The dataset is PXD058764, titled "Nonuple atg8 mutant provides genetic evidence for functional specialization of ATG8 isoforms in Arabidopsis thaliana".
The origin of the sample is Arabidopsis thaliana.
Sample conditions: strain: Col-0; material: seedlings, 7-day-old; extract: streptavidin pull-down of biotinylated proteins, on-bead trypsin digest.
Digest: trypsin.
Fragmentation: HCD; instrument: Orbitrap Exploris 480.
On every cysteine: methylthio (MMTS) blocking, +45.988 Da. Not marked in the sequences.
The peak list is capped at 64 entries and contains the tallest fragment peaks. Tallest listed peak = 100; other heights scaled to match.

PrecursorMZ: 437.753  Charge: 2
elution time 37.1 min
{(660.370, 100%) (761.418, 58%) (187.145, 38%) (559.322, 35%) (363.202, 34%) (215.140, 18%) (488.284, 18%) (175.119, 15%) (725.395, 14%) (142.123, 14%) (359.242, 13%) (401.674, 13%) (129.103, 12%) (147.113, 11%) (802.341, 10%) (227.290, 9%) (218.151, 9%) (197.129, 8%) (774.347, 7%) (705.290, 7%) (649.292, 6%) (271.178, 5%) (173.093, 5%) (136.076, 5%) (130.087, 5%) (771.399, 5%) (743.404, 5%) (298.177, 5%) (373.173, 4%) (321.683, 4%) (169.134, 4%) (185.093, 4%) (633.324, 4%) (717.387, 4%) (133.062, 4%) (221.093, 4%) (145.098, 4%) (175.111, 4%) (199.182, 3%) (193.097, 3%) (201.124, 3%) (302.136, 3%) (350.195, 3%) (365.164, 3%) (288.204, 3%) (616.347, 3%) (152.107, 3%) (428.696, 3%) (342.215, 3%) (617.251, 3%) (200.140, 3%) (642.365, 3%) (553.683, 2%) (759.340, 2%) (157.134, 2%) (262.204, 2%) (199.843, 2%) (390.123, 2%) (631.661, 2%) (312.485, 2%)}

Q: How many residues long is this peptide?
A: Peptide length = 8 residues.

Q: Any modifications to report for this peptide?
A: No reportable modification.

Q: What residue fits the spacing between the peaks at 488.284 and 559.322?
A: A difference of 71.038 is observed; it matches alanine (A), residue mass 71.037.

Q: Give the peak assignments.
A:
145.10 → int. TA-28
173.09 → int. TA
175.12 → y1
187.15 → a2
197.13 → b2-18
215.14 → b2
271.18 → y2-17
288.20 → y2
298.18 → b3-18
302.14 → int. TAE
321.68 → y6-18^2+
342.22 → y3-17
359.24 → y3
373.17 → int. TAEA
488.28 → y4
559.32 → y5
642.37 → y6-18
660.37 → y6
743.40 → y7-18
761.42 → y7

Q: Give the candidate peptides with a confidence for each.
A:
1. ITTAEAIR	very high, 99%

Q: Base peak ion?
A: At m/z 660.370 the ion is y6, which denotes the last 6 residues (TAEAIR), charge 1+.